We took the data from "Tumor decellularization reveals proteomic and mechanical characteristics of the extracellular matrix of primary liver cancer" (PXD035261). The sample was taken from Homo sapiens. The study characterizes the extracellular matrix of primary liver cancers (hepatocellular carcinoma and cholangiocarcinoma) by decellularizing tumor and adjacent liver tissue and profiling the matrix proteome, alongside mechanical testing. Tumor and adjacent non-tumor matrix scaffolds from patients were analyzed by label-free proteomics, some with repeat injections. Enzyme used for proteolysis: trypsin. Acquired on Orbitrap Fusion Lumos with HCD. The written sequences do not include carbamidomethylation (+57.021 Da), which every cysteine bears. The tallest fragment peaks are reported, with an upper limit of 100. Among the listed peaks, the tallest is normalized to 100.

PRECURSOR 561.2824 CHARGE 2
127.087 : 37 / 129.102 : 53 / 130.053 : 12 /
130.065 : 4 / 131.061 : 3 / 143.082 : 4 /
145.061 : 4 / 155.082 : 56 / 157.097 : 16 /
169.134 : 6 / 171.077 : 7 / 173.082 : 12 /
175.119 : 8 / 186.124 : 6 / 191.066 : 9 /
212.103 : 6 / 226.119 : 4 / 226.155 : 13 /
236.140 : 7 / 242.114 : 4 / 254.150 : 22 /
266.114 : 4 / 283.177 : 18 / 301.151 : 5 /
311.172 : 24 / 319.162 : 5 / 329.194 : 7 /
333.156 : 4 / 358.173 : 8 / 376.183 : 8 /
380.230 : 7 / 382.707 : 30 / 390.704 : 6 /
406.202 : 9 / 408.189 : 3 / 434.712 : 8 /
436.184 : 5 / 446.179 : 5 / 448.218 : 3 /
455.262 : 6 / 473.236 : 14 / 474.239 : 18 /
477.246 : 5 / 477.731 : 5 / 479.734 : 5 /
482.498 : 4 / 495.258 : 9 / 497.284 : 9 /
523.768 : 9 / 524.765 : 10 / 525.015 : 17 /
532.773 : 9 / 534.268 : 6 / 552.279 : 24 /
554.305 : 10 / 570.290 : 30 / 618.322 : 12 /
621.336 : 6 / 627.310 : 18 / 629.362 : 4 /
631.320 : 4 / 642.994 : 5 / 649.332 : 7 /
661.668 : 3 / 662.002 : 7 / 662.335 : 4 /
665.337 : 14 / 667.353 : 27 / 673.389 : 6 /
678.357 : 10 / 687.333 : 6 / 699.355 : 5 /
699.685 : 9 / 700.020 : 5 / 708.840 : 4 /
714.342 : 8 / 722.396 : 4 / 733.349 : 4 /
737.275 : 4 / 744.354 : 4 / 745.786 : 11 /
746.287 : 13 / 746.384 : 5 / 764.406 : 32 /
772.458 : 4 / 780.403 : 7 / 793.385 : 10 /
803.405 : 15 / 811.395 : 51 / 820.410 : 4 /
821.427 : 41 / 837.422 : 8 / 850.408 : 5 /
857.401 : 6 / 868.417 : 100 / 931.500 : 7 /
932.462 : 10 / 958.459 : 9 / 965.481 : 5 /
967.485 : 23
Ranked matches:
1. GPVGPSGPPGKDG: near certain
PTMs: none | Formula: C48H76N14O17 | Monoisotopic mass: 1120.5513 Da | Precursor mass error: -0.9 ppm | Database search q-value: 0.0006 | From protein: Collagen alpha-1(III) chain (COL3A1, P02461) | Protein positions: 1140-1152 | Protein's organism: Homo sapiens | Peptide ends: one end was not made by the enzyme | Residues whose order the peaks leave open: none
Fragment matches:
- y10, 868.417
- b2, 155.082
- internal-VG-28, 129.102
- y9, 811.395
- a2, 127.087
- y6, 570.290
- b7, 552.279
- b4, 311.172
- y11, 967.485
- b3, 254.150
- y7, 627.310
- a4, 283.177
- internal-VG, 157.097
- b10, 803.405
- y5, 473.236
- a3, 226.155
- y9-18, 793.385
- y9(2+), 406.202
- b6, 495.258
- b12(2+), 523.768
- y12(2+), 532.773
- y2, 191.066
- y4-18, 358.173
- y4, 376.183
- y8, 714.342
- y10(2+), 434.712
- b11, 931.500
- b8, 649.332
- internal-PPGK, 380.230
- b3-18, 236.140
- a8, 621.336
- internal-GK, 186.124
- b7-18, 534.268
- b9, 746.384
- y10-18, 850.408
- y3-18, 301.151
- b6-18, 477.246
- y3, 319.162
- b8-18, 631.320
- internal-SG, 145.061
- internal-GPS, 242.114